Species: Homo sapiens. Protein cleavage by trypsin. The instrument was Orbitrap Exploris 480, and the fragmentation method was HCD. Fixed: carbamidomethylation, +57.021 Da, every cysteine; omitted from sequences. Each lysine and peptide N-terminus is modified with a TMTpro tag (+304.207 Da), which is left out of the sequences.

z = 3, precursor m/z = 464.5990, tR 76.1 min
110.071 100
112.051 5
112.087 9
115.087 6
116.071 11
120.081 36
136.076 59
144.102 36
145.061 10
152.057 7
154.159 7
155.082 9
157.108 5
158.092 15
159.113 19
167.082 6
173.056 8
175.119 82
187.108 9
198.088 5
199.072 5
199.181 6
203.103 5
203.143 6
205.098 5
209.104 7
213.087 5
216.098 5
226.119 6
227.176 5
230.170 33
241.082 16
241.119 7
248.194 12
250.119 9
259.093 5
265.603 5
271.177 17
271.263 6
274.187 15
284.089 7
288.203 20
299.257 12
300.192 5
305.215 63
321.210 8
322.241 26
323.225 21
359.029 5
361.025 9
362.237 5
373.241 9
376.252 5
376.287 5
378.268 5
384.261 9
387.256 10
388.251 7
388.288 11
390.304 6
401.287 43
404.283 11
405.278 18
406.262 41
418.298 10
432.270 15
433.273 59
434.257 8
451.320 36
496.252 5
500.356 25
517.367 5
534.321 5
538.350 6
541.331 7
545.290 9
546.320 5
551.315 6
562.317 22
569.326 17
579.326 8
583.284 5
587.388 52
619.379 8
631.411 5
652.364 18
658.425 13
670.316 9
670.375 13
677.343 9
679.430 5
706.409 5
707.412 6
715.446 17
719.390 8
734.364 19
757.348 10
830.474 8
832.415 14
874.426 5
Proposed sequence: QEN[Deamidated]GASVILR, 0.99
PTMs: deamidation on N3
Molecular formula: C53[13C]7H103N15[15N]2O20
Calculated monoisotopic mass: 1390.7741 Da
Error: +0.8 ppm
Matched intensity: 37%
Bond coverage: 9 of 9
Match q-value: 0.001
Organism: Homo sapiens
Order not shown by the fragments: none
Marked peaks: 175.119 y1+, 305.215 whole tag, 433.273 b1+, 587.388 y5+, 401.287 y3+, 500.356 y4+, 562.317 b2+, 288.203 y2+, 734.364 b4+, 405.278 a1+, 715.446 y7+, 271.177 y2-NH3+, 158.092 y1-NH3+, 658.425 y6+, 677.343 b3+, 112.087 imm R-NH3, 545.290 b2-NH3+, 384.261 y3-NH3+, 830.474 y8+, 216.098 internal-GAS, 198.088 internal-GAS-H2O, 534.321 a2+, 874.426 b6-H2O+, 300.192 internal-SVI, 157.108 y1-H2O+